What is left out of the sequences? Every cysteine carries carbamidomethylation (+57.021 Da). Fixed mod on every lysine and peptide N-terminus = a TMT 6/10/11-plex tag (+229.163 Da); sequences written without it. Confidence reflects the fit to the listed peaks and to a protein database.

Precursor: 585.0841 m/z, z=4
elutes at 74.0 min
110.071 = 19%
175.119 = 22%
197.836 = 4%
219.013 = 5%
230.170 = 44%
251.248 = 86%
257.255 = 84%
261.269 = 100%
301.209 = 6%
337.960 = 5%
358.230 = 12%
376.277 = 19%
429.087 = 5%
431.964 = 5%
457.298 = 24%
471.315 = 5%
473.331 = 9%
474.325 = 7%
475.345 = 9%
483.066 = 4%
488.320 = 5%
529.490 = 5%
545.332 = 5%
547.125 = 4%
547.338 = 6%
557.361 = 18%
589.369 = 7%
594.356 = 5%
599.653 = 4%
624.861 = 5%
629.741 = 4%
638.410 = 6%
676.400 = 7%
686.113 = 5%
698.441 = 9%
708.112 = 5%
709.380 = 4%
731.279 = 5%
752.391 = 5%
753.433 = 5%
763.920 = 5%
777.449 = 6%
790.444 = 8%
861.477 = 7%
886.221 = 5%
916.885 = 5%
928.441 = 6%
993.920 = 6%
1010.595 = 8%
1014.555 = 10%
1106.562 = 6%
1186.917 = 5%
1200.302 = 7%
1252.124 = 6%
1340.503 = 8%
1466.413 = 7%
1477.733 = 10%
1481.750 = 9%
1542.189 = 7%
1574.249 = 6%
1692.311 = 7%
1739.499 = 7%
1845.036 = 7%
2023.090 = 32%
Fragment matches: 175.119 = y1 +R, 488.320 = y4 +ITV, 589.369 = y5 +T, 676.400 = y6 +S, 790.444 = y7 +N, 861.477 = y8 +A, 1106.562 = y10 +NM, 230.170 = whole tag
Potential peptides:
- KN(+0.98)GKDNMANSTITVR [85%]
Modified residues: deamidation on N2; Elemental formula: C90[13C]12H176N25[15N]3O31S; Cleavages seen: 7 of 14; Source protein: Copine-3 (MGAL_10B054994, A0A8B6HA48); Location: 121-135; Precursor neutral mass: 2336.307 Da

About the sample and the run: Source species: Mytilus galloprovincialis. Proteolytic enzyme: trypsin. Note that the instrument was LTQ Orbitrap Elite.